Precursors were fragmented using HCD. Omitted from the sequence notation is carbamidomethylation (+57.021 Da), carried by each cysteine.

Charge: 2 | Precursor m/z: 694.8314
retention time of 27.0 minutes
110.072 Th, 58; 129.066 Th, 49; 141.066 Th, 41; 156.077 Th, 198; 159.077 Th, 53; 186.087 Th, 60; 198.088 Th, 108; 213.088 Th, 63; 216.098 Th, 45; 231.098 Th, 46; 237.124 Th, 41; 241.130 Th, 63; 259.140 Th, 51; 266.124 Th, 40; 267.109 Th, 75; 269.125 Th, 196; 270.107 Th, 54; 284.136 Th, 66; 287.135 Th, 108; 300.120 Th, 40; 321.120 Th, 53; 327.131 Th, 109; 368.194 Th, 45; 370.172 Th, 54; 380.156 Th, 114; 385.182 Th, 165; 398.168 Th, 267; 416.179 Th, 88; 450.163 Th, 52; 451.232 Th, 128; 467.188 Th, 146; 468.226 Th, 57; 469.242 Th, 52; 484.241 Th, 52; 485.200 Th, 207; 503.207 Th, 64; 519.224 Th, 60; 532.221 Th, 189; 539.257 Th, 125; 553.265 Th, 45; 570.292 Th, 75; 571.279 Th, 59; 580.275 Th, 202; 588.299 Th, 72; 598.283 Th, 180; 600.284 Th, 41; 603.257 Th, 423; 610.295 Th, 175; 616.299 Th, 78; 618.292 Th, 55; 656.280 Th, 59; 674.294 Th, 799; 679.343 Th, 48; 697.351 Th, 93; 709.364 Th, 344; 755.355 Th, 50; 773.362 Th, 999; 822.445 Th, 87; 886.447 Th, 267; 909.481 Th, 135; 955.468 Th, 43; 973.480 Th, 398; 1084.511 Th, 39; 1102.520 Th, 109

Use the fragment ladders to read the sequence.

The precursor ion at m/z 694.8314 carries charge 2+, so its neutral mass is 1387.648 Da.

The y ions, taken from the C-terminus, build up from water plus a proton (19.018):
y1 156.077: +137.059 = H
y2 284.136: +128.059 = Q
y3 385.182: +101.046 = T
y4 532.221: +147.039 = M(+15.99)
y5 603.257: +71.036 = A
y6 674.294: +71.037 = A
y7 773.362: +99.068 = V
y8 886.447: +113.085 = L/I
y9 973.480: +87.033 = S
y10 1102.520: +129.040 = E
What is left from the last y ion to MH+: 286.14 = a stretch that the mass alone does not identify

Start at 1.007 (a proton) and follow the b series from the N-terminus:
b(n) 129.066: +128.059 = possibly Q, or A + G
b(n) 186.087: +57.021 = G
b(n) 287.135: +101.048 = T
b(n) 416.179: +129.044 = E
b(n) 503.207: +87.028 = S
b(n) 616.299: +113.092 = L/I

The steps fix [128.059 Da]GTESLVAAM(ox)TQH, where a mass stands for residues that they leave open. I and L are not distinguished.

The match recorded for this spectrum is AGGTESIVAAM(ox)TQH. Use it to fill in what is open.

AG weighs 128.059, for the gap of 128.059.
Total: 1387.640 Da calculated, 1387.648 Da from the precursor.

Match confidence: near certain
Ion assignments:
156.077 → y1
284.136 → y2
385.182 → y3
532.221 → y4
603.257 → y5
674.294 → y6
773.362 → y7
886.447 → y8
973.480 → y9
1102.520 → y10
129.066 → b2
186.087 → b3
287.135 → b4
416.179 → b5
503.207 → b6
616.299 → b7
266.124 → y2-18
267.109 → y2-17
539.257 → y5-64
610.295 → y6-64
656.280 → y6-18
709.364 → y7-64
755.355 → y7-18
822.445 → y8-64
909.481 → y9-64
955.468 → y9-18
1084.511 → y10-18
269.125 → b4-18
398.168 → b5-18
485.200 → b6-18
598.283 → b7-18
697.351 → b8-18
259.140 → a4
588.299 → a7
141.066 → internal GT-18
159.077 → internal GT
198.088 → internal GGT-18
213.088 → internal TE-18
216.098 → internal GGT
231.098 → internal TE
110.072 → imm(H)